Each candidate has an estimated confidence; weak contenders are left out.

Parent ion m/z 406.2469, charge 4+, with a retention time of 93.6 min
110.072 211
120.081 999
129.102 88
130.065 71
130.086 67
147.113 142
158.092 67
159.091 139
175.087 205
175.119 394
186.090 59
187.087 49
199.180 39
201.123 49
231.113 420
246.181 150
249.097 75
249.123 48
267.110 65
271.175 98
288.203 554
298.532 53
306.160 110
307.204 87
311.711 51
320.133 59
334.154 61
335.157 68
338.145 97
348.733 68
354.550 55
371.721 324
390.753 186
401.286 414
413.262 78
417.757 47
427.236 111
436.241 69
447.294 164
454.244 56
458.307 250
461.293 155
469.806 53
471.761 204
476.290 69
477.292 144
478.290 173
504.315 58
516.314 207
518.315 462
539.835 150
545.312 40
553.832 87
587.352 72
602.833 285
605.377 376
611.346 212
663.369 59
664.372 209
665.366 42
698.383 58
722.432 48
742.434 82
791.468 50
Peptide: IRRPVWINADILR
Estimated confidence: 99%
Mods: none
Monoisotopic mass: 1620.9576 Da
Precursor mass error: +0.5 ppm
Bonds covered: 7 of 12
Protein: Protein FAM151A (Fam151a, Q8QZW3)
Organism: Mus musculus
Observed mass: 1620.958 Da
Order taken from the database: I1-V5, W6-I7
Peak identities:
110.072 211 n/a
120.081 999 n/a
129.102 88 n/a
130.065 71 n/a
130.086 67 n/a
147.113 142 n/a
158.092 67 y(1)-NH3
159.091 139 imm. W
175.087 205 n/a
175.119 394 y(1)
186.090 59 n/a
187.087 49 n/a
199.180 39 n/a
201.123 49 n/a
231.113 420 n/a
246.181 150 n/a
249.097 75 n/a
249.123 48 n/a
267.110 65 n/a
271.175 98 y(2)-NH3
288.203 554 y(2)
298.532 53 n/a
306.160 110 n/a
307.204 87 n/a
311.711 51 b(5)++
320.133 59 n/a
334.154 61 n/a
335.157 68 n/a
338.145 97 n/a
348.733 68 n/a
354.550 55 n/a
371.721 324 n/a
390.753 186 n/a
401.286 414 y(3)
413.262 78 n/a
417.757 47 n/a
427.236 111 n/a
436.241 69 n/a
447.294 164 n/a
454.244 56 n/a
458.307 250 n/a
461.293 155 b(7)++
469.806 53 n/a
471.761 204 n/a
476.290 69 n/a
477.292 144 n/a
478.290 173 n/a
504.315 58 n/a
516.314 207 y(4)
518.315 462 b(8)++
539.835 150 n/a
545.312 40 n/a
553.832 87 b(9)++
587.352 72 y(5)
602.833 285 b(10)-NH3++
605.377 376 n/a
611.346 212 b(10)++
663.369 59 n/a
664.372 209 n/a
665.366 42 n/a
698.383 58 n/a
722.432 48 n/a
742.434 82 n/a
791.468 50 b(6)-NH3

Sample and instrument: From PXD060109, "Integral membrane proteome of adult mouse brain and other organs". Taxonomy: Mus musculus. Sample details: genotype: wild type; material: kidney; extract: integral membrane fraction (carbonate-extracted); time: adult. Protein digestion was performed with trypsin.